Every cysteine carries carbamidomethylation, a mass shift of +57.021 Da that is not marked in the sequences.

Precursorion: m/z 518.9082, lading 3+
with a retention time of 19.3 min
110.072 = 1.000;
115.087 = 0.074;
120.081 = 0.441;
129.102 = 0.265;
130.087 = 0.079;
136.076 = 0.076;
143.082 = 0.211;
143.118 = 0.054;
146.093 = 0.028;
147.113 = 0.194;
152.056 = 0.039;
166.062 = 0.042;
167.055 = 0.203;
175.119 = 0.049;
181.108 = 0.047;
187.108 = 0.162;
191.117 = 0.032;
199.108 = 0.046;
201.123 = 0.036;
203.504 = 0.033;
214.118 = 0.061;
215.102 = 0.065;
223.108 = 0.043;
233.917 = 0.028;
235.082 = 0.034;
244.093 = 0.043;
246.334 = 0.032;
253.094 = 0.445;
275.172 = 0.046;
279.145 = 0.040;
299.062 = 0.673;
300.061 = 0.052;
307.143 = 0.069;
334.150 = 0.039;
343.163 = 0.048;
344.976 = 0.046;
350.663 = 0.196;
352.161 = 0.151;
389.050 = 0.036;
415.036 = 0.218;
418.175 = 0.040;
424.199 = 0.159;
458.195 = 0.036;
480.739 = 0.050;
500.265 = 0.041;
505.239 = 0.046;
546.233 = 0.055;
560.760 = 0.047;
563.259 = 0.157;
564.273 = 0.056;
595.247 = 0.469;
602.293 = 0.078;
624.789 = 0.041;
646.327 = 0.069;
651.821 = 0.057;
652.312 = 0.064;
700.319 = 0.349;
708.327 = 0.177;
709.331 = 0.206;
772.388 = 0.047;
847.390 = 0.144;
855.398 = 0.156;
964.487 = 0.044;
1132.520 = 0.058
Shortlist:
#1 HDVAGDIFHQQCK: very high, 99%
PTMs: only the fixed ones | Precursor error: -1.1 ppm | Bonds covered: 11 of 12 | From protein: Glucose-6-phosphate 1-dehydrogenase (G6PD, P11413) | Protein positions: 374-386 | Measured neutral mass: 1553.703 Da | Order taken from the database: G5-D6
Peak labels: 110.07 is imm H; 120.08 is imm F; 129.10 is y1-18; 130.09 is y1-17; 147.11 is y1; 187.11 is int(DV-28); 215.10 is int(DV); 235.08 is b2-18; 244.09 is int(AGD); 253.09 is b2; 307.14 is y2; 334.15 is b3-18; 343.16 is int(DVAG); 350.66 is y5^2; 352.16 is b3; 418.18 is y3-17; 424.20 is y6^2; 480.74 is y7^2; 546.23 is y4-17; 560.76 is b10^2; 563.26 is y4; 595.25 is b6; 624.79 is b11^2; 651.82 is y11^2; 700.32 is y5; 708.33 is b7; 709.33 is y12^2; 847.39 is y6; 855.40 is b8; 1132.52 is y9

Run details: The sample is from Homo sapiens. Experimental condition: run type: fraction series; strain: MHCC97H; material: cells; health: hepatocellular carcinoma; method: Q Exactive, data-dependent LC-MS/MS; fraction: fraction 1. Fragmentation by HCD.